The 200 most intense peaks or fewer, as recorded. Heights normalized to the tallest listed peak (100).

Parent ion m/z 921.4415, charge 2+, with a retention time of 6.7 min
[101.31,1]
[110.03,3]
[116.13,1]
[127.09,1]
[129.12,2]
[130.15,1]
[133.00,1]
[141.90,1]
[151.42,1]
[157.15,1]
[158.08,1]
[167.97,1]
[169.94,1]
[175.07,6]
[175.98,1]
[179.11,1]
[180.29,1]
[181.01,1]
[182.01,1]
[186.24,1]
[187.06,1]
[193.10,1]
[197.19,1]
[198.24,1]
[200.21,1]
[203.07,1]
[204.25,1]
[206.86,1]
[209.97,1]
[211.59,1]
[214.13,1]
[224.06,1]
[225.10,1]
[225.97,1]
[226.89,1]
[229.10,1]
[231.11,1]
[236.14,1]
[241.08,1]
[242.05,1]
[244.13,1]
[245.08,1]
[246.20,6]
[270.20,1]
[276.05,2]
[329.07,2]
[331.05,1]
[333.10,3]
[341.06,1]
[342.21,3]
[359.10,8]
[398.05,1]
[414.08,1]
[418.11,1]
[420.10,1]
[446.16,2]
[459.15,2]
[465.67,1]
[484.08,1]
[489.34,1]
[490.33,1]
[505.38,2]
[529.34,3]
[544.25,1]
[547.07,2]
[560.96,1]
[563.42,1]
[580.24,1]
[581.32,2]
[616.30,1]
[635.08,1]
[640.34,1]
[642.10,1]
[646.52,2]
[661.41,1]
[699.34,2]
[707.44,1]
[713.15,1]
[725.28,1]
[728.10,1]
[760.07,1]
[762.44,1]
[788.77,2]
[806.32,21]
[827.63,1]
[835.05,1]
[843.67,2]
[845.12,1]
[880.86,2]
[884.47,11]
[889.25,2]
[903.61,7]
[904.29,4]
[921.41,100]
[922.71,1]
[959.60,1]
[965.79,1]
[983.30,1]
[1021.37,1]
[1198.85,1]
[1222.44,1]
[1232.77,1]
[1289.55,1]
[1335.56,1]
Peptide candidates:
1) NMM[Oxidation]NHSQVGQGIGIPSR | high
Mods: oxidation on M3
Molecular formula: C74H124N26O25S2
Theoretical neutral mass: 1840.8672 Da
Error: +0.7 ppm
Bond coverage: 7 of 16
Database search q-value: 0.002
Observed mass: 1840.868 Da
Residues whose order the peaks leave open: N1-M2, M3-N4, H5-V8, G9-Q10, G11-I12, G13-I14, P15-S16
Matched peaks: imm(H) (110.03), y1-H2O (157.15), y1 (175.07), b2-NH3 (229.10), y2-NH3 (245.08), b2 (246.20), y3-NH3 (342.21), y3 (359.10), y5 (529.34), a5 (616.30), y7 (699.34), b6-H2O (713.15), y9 (884.47), y13 (1335.56)

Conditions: The protease here was trypsin. The instrument was Orbitrap Fusion Lumos. The fragment scans are low resolution (about ±0.5 m/z).